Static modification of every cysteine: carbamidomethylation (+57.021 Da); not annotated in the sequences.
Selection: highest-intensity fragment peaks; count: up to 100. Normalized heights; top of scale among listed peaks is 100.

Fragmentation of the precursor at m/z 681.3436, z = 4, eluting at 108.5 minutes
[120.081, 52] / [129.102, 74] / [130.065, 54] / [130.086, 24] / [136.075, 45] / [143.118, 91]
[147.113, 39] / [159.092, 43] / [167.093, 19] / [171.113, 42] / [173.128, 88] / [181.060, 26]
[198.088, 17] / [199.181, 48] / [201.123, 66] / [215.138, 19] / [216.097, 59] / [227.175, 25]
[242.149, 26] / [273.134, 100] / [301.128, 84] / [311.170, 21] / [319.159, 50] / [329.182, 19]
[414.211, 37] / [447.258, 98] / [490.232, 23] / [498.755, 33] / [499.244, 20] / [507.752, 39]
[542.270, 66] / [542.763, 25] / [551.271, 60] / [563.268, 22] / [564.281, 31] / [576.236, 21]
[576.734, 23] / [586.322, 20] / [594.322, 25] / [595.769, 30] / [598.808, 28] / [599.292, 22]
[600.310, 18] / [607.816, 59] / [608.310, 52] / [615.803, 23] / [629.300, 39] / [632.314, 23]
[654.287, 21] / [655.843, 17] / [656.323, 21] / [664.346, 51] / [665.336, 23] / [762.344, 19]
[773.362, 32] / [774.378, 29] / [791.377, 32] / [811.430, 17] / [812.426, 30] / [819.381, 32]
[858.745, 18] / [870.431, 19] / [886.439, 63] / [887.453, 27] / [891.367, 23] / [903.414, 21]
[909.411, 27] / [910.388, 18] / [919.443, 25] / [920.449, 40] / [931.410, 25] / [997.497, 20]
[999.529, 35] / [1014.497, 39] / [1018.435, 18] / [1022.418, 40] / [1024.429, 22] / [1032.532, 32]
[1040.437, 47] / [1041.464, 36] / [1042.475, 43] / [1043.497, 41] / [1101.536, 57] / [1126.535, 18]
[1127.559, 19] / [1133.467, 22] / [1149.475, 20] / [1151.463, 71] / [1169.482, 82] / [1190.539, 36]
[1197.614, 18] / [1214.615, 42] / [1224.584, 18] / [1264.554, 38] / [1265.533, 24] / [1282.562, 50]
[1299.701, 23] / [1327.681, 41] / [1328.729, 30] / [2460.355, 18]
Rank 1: ISQLTRMGPTELLIEMEDW[Dioxidation]KGDK (probable)
Modified residues: dioxidation on W19 | Molecular formula: C117H192N30O40S2 | Calculated monoisotopic mass: 2721.3354 Da | Bond coverage: 14 of 22 | Protein's organism: Homo sapiens | Neutral mass: 2721.345 Da | Order taken from the database: L4-T10, E17-D18, G21-D22
Fragment matches: 147.11 -> y1 +K, 319.16 -> y3 +GD, 447.26 -> y4 +K, 665.34 -> y5 +W[Dioxidation], 909.41 -> y7 +ED, 1040.44 -> y8 +M, 1169.48 -> y9 +E, 1282.56 -> y10 +I, 819.38 -> y13(2+) +ELL, 870.43 -> y22(3+), 201.12 -> b2 +IS, 329.18 -> b3 +Q, 1214.62 -> b11, 607.82 -> b11(2+), 1327.68 -> b12 +L, 664.35 -> b12(2+), 129.10 -> y1-18, 130.09 -> y1-17, 762.34 -> y6-18, 891.37 -> y7-18, 1022.42 -> y8-18, 1151.46 -> y9-18, 576.24 -> y9-18(2+), 576.73 -> y9-17(2+), 1264.55 -> y10-18, 1265.53 -> y10-17, 311.17 -> b3-18, 1197.61 -> b11-17, 598.81 -> b11-18(2+), 599.29 -> b11-17(2+), 655.84 -> b12-17(2+), 173.13 -> a2, 1299.70 -> a12, 159.09 -> imm. W

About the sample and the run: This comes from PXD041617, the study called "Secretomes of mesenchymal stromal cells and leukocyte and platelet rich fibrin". Taxonomy: Homo sapiens. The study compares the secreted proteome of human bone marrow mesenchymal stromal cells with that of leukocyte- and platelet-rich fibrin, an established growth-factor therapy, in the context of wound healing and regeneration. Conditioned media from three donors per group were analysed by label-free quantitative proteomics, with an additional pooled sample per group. Proteins were proteolysed with trypsin. Instrument used: LTQ Orbitrap Elite. Fragmentation used: HCD.